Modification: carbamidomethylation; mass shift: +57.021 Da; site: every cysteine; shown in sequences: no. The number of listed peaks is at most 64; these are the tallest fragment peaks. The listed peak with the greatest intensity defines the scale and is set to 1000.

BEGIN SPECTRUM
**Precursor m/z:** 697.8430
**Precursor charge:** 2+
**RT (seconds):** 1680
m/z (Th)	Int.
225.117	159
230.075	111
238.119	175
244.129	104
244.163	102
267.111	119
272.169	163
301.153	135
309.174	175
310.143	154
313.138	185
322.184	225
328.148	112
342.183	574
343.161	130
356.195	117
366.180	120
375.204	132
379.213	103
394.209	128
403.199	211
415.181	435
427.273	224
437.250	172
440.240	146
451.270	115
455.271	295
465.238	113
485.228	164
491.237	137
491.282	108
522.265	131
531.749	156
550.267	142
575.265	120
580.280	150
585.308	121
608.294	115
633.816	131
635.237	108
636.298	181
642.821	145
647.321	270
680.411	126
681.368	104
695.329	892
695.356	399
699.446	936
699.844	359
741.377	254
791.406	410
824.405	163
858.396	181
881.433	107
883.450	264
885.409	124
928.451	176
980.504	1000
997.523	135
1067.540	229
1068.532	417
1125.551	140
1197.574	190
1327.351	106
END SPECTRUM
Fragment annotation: {"491.282": "y5", "741.377": "y7 +SY", "883.450": "y9 +AA", "980.504": "y10 +P", "1067.540": "y11 +S", "647.321": "y13++ +PE", "328.148": "b3 +TPE", "415.181": "b4 +S", "310.143": "b3-H2O", "636.298": "b7-H2O"}
Proposed peptide: TPESPAASYSSGLK 0.90
Monoisotopic mass: 1393.6725 Da
Share of listed intensity explained: 22%
Bond coverage: 6 of 13
Stretches of unproven order: P2-E3, S8-Y9, S10-K14

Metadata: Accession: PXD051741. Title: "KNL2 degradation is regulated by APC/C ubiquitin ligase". Sample: Arabidopsis thaliana. Recorded for this sample: extract: IgG bead affinity purification, in-gel tryptic digest. The digesting enzyme was trypsin. MS/MS acquired on maXis.